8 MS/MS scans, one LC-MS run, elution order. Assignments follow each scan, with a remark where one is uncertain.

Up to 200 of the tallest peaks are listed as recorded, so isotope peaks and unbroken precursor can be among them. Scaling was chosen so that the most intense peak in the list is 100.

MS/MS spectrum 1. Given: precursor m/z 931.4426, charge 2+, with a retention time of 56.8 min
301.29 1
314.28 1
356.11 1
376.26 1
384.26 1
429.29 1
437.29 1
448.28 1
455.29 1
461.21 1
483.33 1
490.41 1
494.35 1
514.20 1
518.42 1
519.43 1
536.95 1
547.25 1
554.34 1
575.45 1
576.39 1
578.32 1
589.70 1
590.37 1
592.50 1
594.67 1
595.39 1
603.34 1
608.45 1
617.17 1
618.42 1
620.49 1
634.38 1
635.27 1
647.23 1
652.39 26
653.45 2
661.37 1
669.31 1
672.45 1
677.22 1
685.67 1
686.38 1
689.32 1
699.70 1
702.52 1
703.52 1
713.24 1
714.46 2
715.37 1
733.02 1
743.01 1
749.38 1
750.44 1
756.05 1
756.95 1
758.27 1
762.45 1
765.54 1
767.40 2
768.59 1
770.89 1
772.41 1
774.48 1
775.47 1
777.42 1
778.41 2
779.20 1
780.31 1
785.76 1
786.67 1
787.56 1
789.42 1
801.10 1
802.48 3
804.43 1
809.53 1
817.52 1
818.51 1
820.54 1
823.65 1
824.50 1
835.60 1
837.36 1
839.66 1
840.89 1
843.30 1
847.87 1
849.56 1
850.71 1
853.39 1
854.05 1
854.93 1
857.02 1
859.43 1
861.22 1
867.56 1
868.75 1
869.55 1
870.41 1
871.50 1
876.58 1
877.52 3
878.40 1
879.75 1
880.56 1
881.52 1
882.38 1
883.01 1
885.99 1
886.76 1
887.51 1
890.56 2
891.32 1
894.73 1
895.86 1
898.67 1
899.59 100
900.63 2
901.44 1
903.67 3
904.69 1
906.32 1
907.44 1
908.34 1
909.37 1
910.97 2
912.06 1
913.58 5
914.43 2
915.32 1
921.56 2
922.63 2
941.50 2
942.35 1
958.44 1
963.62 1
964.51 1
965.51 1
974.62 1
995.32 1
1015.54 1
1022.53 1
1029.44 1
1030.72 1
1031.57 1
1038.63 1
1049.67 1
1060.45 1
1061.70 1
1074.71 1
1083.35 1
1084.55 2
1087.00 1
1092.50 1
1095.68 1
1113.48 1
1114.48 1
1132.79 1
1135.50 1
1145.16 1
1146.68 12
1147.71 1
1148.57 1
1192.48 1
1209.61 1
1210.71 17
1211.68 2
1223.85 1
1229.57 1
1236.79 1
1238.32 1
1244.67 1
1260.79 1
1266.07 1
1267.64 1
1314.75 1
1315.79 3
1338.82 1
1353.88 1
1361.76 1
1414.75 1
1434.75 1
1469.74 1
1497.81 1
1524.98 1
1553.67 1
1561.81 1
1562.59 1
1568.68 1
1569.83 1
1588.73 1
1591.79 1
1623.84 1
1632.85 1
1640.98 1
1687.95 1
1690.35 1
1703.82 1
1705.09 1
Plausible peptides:
  [TMT6plex]-AM[Oxidation]VAC[Carbamidomethyl]YPGN[Deamidated]GTGYVR (confidence 0.90)
Peak labels: y6+ (652.39) | y9+ +PGN[Deamidated] (921.56) | y12+ +AC[Carbamidomethyl]Y (1315.79) | b6+ (941.50) | b9+ +PGN[Deamidated] (1210.71) | y9-H2O+ (903.67) | a6+ (913.58) | y6+ isotope (653.45) | y9-H2O+ isotope (904.69) | b6+ isotope (942.35) | b9+ isotope (1211.68)

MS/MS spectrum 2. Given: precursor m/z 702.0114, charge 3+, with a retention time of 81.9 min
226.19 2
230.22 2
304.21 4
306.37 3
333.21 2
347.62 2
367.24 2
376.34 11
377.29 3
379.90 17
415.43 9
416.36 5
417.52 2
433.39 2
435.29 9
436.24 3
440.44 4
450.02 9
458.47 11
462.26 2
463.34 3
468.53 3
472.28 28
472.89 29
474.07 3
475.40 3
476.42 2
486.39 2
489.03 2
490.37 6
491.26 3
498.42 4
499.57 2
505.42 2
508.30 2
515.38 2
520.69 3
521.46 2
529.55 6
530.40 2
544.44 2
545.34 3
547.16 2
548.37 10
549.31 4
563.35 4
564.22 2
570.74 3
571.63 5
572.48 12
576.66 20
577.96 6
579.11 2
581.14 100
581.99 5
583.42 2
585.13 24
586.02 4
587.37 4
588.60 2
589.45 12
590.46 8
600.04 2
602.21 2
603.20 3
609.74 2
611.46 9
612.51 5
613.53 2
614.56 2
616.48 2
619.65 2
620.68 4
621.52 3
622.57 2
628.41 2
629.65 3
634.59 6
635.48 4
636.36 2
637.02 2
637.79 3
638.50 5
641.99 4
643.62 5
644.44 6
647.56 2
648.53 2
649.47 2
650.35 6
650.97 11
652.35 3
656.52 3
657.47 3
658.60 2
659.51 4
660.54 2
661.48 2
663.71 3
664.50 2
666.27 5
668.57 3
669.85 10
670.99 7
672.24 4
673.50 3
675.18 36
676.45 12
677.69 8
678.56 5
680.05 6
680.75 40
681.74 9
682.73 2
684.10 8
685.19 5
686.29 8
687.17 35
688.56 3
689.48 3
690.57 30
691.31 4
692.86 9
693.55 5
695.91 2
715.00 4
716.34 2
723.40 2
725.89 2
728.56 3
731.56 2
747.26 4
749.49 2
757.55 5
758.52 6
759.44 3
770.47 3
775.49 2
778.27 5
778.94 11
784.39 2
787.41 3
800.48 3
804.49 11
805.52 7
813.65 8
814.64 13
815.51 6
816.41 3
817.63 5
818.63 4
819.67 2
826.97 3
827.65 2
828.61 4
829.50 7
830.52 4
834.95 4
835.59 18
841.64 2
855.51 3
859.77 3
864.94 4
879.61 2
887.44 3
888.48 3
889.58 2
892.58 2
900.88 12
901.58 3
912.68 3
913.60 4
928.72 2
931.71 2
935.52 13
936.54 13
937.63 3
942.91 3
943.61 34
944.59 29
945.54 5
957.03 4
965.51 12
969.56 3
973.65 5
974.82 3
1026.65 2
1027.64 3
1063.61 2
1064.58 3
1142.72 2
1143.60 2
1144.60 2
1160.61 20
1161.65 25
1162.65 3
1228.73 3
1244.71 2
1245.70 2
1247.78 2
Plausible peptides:
  [TMT6plex]-HMIM[Oxidation]ANPQMQ[Deamidated]QLMER (confidence 0.30)
  [TMT6plex]-HMIM[Oxidation]ANPQ[Deamidated]MQQLMER (confidence 0.25)
  [TMT6plex]-HMIM[Oxidation]ANPQMQQLMER picked at isotope +1 (confidence 0.20)
  [TMT6plex]-HMIM[Oxidation]AN[Deamidated]PQMQQLMER (confidence 0.15)
  none of these (confidence 0.10)
The 1 Da shift has two readings: isotope or deamidation.
Peak labels (top candidate): y2+ +ER (304.21) | y3+ +M (435.29) | y4+ +L (548.37) | y5+ +Q (676.45) | y8+ +QMQ[Deamidated] (1064.58) | y9+ +P (1161.65) | y9++ (581.14) | b2+ +[TMT6plex]-HM (498.42) | b3+ +I (611.46) | b4+ +M[Oxidation] (758.52) | b4++ (379.90) | b5+ +A (829.50) | b5++ (415.43) | b6+ +N (943.61) | b6++ (472.28) | b8++ +PQ (585.13) | b11++ +MQ[Deamidated]Q (778.94) | b12++ +L (835.59) | b13++ +M (900.88) | b14++ +E (965.51) | y9-H2O++ (572.48) | y3+ isotope (436.24) | y4+ isotope (549.31) | b3+ isotope (612.51) | b4+ isotope (759.44) | b5+ isotope (830.52) | y9+ isotope (1162.65)

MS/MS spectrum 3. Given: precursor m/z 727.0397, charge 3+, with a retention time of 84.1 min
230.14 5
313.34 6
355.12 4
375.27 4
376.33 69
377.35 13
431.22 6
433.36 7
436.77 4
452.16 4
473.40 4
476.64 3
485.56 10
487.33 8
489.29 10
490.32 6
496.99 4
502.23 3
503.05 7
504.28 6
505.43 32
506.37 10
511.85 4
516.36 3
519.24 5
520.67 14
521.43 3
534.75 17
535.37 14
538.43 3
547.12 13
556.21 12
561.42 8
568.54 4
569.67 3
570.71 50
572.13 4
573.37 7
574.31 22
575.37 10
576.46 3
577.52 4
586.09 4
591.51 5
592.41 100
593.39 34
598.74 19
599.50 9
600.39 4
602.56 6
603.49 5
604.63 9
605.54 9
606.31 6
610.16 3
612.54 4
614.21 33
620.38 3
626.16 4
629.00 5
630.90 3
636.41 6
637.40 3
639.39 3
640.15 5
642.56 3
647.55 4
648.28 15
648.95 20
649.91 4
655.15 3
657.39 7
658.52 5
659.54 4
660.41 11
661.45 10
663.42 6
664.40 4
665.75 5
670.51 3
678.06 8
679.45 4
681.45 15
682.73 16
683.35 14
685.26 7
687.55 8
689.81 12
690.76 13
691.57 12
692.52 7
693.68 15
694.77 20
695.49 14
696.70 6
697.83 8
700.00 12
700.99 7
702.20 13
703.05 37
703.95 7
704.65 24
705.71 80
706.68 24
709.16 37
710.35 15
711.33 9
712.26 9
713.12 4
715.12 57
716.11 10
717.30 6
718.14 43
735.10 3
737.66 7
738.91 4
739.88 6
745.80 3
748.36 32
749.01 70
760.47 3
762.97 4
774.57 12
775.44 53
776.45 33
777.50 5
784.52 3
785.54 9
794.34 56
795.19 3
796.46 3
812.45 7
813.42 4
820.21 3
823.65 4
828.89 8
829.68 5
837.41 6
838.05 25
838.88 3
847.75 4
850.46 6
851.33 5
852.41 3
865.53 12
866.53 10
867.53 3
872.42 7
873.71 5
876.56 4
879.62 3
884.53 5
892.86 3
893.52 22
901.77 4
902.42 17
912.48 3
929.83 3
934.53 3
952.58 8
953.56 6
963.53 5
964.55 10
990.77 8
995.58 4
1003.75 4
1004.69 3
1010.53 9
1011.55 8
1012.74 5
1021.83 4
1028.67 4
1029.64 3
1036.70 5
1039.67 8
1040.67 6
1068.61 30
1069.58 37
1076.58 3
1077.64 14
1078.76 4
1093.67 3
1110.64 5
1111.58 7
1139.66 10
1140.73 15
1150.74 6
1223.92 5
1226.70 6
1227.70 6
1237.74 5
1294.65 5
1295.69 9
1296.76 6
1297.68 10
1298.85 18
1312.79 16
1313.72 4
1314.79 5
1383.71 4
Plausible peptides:
  [TMT6plex]-DDLSDPPVASSC[Carbamidomethyl]ISEK[TMT6plex] picked at isotope +1 (confidence 0.99)
Peak labels: y1+ +K[TMT6plex] (376.33) | y2+ +E (505.43) | y3+ +S (592.41) | y5+ +C[Carbamidomethyl]I (865.53) | y6+ +S (952.58) | y7+ +S (1039.67) | y8+ +A (1110.64) | b3+ +[TMT6plex]-DDL (573.37) | b4+ +S (660.41) | b5+ +D (775.44) | b6+ +P (872.42) | b8+ +PV (1068.61) | b8++ (534.75) | b9+ +A (1139.66) | b9++ (570.71) | b10+ +S (1226.70) | b10++ (614.21) | b13++ +SC[Carbamidomethyl]I (794.34) | b11-H2O+ (1295.69) | y1+ isotope (377.35) | y2+ isotope (506.37) | y3+ isotope (593.39) | b5+ isotope (776.45) | y6+ isotope (953.56) | y7+ isotope (1040.67) | b11-H2O+ isotope (1296.76)

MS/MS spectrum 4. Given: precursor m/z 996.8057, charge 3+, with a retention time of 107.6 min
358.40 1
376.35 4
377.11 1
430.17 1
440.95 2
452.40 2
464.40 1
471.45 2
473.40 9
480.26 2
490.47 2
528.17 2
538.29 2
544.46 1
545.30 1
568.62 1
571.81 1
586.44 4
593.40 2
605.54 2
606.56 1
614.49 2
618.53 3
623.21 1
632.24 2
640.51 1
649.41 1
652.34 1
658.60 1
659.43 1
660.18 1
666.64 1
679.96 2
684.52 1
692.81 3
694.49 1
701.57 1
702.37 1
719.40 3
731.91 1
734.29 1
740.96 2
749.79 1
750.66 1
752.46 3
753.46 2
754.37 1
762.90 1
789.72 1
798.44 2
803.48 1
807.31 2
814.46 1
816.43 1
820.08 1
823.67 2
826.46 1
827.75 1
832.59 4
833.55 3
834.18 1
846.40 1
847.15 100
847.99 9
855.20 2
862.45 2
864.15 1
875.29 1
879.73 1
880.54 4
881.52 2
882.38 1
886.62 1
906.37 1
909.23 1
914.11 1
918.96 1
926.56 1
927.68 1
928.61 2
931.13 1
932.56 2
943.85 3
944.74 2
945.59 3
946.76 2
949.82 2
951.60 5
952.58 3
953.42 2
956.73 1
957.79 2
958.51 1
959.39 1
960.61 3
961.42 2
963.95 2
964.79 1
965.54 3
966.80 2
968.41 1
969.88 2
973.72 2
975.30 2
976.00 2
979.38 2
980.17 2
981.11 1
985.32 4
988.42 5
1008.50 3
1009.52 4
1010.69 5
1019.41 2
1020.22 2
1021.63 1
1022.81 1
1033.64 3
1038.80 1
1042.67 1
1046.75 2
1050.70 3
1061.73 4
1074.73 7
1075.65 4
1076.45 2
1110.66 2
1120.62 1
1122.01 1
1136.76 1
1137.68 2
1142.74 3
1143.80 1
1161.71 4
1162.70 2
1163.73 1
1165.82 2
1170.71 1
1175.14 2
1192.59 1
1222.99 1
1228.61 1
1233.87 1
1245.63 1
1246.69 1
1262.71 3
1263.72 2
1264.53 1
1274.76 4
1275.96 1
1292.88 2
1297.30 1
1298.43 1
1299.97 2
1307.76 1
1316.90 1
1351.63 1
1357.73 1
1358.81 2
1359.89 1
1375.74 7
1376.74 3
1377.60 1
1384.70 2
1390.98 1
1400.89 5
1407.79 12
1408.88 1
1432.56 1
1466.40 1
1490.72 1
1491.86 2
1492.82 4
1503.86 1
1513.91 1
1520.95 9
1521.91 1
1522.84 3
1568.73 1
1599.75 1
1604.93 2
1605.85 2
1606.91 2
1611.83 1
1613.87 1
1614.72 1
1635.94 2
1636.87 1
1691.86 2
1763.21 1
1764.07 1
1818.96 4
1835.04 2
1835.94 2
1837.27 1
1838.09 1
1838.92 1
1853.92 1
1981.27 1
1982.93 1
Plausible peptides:
  [TMT6plex]-EALDSSLESTLDNSC[Carbamidomethyl]QGAQM[Oxidation]DNK[TMT6plex] picked at isotope +1 (confidence 0.90)
  [TMT6plex]-EALDSSLESTLDNSC[Carbamidomethyl]Q[Deamidated]GAQM[Oxidation]DNK[TMT6plex] (confidence 0.05)
The 1 Da shift has two readings: isotope or deamidation.
Peak labels (top candidate): y1+ +K[TMT6plex] (376.35) | y4+ +M[Oxidation]DN (752.46) | y5+ +Q (880.54) | y5++ (440.95) | y6+ +A (951.60) | y7+ +G (1008.50) | y15++ (957.79) | b6+ (832.59) | b7+ +L (945.59) | b8+ +E (1074.73) | b9+ +S (1161.71) | b10+ +T (1262.71) | b11+ +L (1375.74) | y2-NH3+ or b7++ (473.40) | b6+ isotope (833.55) | y5+ isotope (881.52) | b7+ isotope (946.76) | y6+ isotope (952.58) | b8+ isotope (1075.65) | b9+ isotope (1162.70) | b10+ isotope (1263.72) | b11+ isotope (1376.74)

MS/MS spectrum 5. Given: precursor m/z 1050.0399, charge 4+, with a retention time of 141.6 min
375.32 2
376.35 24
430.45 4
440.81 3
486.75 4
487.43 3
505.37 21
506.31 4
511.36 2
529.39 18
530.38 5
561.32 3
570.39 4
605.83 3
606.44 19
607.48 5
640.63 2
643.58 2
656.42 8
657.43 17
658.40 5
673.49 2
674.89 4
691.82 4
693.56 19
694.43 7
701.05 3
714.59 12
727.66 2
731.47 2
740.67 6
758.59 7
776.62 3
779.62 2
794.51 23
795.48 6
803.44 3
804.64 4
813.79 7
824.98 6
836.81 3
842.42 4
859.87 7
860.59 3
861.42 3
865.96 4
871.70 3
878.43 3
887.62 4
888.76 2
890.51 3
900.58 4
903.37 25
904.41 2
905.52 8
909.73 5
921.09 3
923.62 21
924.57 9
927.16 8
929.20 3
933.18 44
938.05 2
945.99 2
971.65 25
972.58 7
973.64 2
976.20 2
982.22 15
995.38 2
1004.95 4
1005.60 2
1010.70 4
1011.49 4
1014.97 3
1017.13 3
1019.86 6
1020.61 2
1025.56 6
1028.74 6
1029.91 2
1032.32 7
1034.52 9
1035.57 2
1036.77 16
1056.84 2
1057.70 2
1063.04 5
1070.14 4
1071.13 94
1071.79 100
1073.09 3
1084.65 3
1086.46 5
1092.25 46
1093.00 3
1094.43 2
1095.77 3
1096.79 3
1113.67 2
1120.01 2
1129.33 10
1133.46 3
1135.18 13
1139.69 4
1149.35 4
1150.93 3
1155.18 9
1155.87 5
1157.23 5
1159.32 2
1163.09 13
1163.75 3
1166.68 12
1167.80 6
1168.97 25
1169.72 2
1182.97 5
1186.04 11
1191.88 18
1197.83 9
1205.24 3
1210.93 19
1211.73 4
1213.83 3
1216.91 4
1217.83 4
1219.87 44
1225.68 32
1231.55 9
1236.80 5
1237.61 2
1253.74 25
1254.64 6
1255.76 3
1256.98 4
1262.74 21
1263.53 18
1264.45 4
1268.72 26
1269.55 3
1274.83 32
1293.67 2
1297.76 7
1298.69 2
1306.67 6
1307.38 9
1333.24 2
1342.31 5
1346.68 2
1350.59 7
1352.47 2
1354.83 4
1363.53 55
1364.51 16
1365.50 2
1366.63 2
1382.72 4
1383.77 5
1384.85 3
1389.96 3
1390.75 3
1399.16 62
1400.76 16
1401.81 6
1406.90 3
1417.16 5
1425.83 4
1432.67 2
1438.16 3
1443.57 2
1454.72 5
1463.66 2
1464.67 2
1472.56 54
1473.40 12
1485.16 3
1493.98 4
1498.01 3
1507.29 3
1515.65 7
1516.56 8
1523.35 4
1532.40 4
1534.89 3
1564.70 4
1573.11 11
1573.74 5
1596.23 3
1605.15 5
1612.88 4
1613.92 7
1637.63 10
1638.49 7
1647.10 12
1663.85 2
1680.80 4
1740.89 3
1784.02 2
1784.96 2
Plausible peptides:
  [TMT6plex]-ISVPNC[Carbamidomethyl]APAASSLDGNK[TMT6plex]PAESSLAFSNEETSTEK[TMT6plex] picked at isotope +1 (confidence 0.95)
Peak labels: y1+ +K[TMT6plex] (376.35) | y2+ +E (505.37) | y3+ +T (606.44) | y4+ +S (693.56) | y5+ +T (794.51) | y6+ +E (923.62) | y8+ +NE (1166.68) | y9+ +S (1253.74) | y10+ +F (1400.76) | b2+ +[TMT6plex]-IS (430.45) | b3+ +V (529.39) | b6+ +PNC[Carbamidomethyl] (900.58) | b7+ +A (971.65) | b9+ +PA (1139.69) | b11+ +AS (1297.76) | b14+ +SLD (1612.88) | b16+ +GN (1784.02) | b17++ +K[TMT6plex] (1071.13) | b19++ +PA (1155.18) | b20++ +E (1219.87) | b23++ +SSL (1363.53) | b24++ +A (1399.16) | b25++ +F (1472.56) | b27++ +SN (1573.11) | b28++ +E (1637.63) | y2-H2O+ (487.43) | y7-H2O+ (1034.52) | y10-H2O+ (1382.72) | b20-H2O++ or b10+ (1210.93) | y2+ isotope (506.31) | b3+ isotope (530.38) | y3+ isotope (607.48) | y4+ isotope (694.43) | y5+ isotope (795.48) | y6+ isotope (924.57) | b7+ isotope (972.58) | y8+ isotope (1167.80) | y9+ isotope (1254.64) | b11+ isotope (1298.69) | y10+ isotope (1401.81) | b16+ isotope (1784.96)

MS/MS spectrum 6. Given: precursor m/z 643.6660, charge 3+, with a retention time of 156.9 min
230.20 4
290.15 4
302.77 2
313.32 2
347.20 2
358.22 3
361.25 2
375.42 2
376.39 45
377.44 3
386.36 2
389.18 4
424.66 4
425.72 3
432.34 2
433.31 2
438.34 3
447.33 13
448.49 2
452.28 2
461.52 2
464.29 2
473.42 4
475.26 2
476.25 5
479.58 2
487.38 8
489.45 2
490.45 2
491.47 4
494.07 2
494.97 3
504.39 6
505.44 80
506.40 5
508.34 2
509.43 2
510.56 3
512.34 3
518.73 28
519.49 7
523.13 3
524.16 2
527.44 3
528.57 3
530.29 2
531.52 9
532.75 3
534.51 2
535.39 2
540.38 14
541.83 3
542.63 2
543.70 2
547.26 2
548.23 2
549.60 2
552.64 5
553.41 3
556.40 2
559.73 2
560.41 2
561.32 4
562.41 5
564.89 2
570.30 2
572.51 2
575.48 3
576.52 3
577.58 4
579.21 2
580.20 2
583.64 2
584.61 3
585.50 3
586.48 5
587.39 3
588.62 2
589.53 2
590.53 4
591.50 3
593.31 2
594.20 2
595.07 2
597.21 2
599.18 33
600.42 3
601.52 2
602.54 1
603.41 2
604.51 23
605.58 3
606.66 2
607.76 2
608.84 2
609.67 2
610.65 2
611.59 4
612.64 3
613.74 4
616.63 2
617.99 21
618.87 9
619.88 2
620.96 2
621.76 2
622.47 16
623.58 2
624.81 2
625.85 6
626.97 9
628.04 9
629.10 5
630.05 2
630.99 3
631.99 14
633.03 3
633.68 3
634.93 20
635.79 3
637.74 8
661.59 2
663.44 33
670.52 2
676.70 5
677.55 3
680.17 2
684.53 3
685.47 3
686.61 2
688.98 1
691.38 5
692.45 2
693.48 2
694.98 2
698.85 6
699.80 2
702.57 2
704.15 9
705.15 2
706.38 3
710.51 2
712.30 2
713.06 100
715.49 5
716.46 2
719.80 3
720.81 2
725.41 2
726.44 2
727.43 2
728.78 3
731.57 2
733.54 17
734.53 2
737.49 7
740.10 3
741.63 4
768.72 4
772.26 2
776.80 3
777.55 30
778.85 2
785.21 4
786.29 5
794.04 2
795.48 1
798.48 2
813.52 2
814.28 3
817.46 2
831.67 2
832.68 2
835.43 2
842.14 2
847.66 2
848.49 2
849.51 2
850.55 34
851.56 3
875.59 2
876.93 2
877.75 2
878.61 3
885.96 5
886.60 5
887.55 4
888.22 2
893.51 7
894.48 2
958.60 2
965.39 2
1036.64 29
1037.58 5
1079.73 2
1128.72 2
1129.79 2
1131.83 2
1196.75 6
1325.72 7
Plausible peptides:
  [TMT6plex]-TN[Deamidated]GSFLWC[Carbamidomethyl]EVEK[TMT6plex] (confidence 0.95)
Peak labels: y1+ +K[TMT6plex] (376.39) | y2+ +E (505.44) | y3+ +V (604.51) | y4+ +E (733.54) | y5+ +C[Carbamidomethyl] (893.51) | y5++ (447.33) | y6++ +W (540.38) | b5+ (737.49) | b6+ +L (850.55) | b7+ +W (1036.64) | b7++ (518.73) | b8+ +C[Carbamidomethyl] (1196.75) | b8++ (599.18) | b9+ +E (1325.72) | b9++ (663.44) | b10++ +V (713.06) | b11++ +E (777.55) | y2-H2O+ (487.38) | y3-H2O+ (586.48) | y4-H2O+ (715.49) | y6-H2O++ (531.52) | b10-H2O++ (704.15) | parent-H2O+++ (637.74) | y1+ isotope (377.44) | y2+ isotope (506.40) | y3+ isotope (605.58) | y4-H2O+ isotope (716.46) | y4+ isotope (734.53) | b6+ isotope (851.56) | y5+ isotope (894.48) | b7+ isotope (1037.58)

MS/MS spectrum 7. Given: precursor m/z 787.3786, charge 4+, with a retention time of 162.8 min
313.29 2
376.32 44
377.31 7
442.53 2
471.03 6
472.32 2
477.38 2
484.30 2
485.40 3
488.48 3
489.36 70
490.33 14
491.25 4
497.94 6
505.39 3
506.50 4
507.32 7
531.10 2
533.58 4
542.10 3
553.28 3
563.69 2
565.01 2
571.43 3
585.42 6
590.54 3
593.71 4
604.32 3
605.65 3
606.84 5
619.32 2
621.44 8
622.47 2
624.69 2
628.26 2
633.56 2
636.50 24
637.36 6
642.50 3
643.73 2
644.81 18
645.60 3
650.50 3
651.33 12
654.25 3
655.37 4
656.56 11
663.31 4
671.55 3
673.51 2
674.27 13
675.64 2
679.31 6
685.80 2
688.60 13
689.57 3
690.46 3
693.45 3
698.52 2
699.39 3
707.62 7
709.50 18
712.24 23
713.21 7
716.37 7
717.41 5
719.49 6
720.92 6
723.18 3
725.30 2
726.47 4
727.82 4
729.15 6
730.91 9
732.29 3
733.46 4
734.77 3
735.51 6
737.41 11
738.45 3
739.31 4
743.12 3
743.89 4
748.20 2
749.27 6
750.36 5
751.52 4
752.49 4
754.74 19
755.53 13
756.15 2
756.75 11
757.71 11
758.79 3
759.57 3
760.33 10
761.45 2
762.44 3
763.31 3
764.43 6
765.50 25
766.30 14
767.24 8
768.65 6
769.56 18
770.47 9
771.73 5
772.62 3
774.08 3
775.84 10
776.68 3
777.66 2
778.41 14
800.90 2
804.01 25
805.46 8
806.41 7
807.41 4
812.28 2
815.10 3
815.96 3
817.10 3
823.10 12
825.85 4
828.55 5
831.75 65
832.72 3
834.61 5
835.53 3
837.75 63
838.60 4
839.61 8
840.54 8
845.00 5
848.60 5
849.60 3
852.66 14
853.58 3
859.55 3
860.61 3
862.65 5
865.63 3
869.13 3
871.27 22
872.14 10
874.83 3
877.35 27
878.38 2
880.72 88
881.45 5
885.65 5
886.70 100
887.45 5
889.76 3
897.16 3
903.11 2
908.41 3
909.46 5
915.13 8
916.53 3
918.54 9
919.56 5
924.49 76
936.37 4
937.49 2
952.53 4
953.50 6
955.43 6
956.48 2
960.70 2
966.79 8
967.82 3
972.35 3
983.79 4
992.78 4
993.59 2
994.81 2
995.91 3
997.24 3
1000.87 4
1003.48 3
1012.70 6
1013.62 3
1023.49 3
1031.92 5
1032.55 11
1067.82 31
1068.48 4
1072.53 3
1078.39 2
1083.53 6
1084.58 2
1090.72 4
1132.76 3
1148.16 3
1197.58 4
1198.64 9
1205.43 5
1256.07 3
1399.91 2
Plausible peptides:
  [TMT6plex]-LFEFM[Oxidation]HETHDGVQDMAC[Carbamidomethyl]DTFIK[TMT6plex] picked at isotope +1 (confidence 0.98)
Peak labels: y1+ +K[TMT6plex] (376.32) | y2+ +I (489.36) | y3+ +F (636.50) | y4+ +T (737.41) | y5+ +D (852.66) | b9++ (709.50) | b14+++ (644.81) | b15+++ +M (688.60) | b16++ +A (1067.82) | b16+++ (712.24) | b17+++ +C[Carbamidomethyl] (765.50) | b18+++ +D (804.01) | b19+++ +T (837.75) | y15+++ or y9-H2O++ (656.56) | b21+++ or y14-H2O++ (924.49) | y1+ isotope (377.31) | y3+ isotope (637.36) | y5+ isotope (853.58)

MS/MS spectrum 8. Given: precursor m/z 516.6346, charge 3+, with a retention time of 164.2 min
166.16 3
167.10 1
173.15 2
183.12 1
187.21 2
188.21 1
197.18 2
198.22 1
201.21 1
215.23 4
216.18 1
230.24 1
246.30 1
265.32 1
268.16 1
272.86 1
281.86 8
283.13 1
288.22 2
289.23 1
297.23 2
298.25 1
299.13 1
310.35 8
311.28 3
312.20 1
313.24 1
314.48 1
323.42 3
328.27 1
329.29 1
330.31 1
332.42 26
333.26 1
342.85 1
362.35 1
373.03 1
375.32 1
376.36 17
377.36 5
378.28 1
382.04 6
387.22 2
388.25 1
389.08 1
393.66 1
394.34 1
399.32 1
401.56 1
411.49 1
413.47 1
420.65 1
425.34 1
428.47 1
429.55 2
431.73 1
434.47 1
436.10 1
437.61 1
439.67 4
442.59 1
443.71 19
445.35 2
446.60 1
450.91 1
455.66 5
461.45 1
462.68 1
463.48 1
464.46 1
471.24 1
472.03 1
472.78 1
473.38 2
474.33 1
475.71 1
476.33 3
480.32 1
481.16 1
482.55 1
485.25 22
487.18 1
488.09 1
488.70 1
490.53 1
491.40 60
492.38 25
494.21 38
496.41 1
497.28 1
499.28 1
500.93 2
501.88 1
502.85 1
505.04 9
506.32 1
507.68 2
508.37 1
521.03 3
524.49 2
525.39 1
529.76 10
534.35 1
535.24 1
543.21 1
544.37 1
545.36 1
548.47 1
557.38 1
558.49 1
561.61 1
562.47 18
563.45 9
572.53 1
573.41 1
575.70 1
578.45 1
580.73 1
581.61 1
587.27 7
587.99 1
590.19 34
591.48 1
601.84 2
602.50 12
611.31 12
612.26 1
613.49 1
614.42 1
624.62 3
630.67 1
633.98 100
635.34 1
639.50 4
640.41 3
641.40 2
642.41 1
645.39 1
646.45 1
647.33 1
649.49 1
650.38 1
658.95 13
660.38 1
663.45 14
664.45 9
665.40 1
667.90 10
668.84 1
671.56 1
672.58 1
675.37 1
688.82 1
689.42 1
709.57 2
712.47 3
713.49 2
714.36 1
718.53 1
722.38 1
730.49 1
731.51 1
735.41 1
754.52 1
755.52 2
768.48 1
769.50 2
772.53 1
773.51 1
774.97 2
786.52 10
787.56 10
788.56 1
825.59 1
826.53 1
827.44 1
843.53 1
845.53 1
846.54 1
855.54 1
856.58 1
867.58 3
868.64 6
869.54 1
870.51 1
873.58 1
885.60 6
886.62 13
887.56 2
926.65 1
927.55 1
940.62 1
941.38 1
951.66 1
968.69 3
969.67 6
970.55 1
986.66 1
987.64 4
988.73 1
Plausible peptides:
  ITLPVDFVTADK[TMT6plex] (confidence 0.99)
Peak labels: y1+ +K[TMT6plex] (376.36) | y2+ +D (491.40) | y3++ +A (281.86) | y4+ +T (663.45) | y4++ (332.42) | y9++ (611.31) | b2+ +IT (215.23) | b5+ +LPV (524.49) | b6+ +D (639.50) | b7+ +F (786.52) | b8+ +V (885.60) | b8++ (443.71) | b9++ +T (494.21) | b10++ +A (529.76) | y2-H2O+ (473.38) | b3-H2O+ (310.35) | b8-H2O+ (867.58) | b9-H2O+ (968.69) | a2+ (187.21) | y3+ or y8++ (562.47) | y1+ isotope (377.36) | y2-H2O+ isotope (474.33) | y2+ isotope (492.38) | b5+ isotope (525.39)

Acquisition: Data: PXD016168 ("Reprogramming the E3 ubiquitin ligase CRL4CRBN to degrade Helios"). The material is from Homo sapiens. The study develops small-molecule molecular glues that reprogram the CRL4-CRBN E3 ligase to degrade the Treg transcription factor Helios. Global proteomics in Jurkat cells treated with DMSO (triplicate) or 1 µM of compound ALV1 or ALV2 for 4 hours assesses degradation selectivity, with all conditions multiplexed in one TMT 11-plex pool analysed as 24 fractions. Sample details: run type: fraction series; strain: Jurkat; material: cells; health: T-cell acute lymphoblastic leukemia cell line; time: 4 hours; tmt channels: vehicle (DMSO) x3, ALV1 1 µM, ALV2 1 µM; fraction: 18. The peptides come from proteins digested with trypsin. Peptides were fragmented with CID and the spectra were recorded on Orbitrap Fusion Lumos. MS2 resolution: low (0.5 m/z tolerance).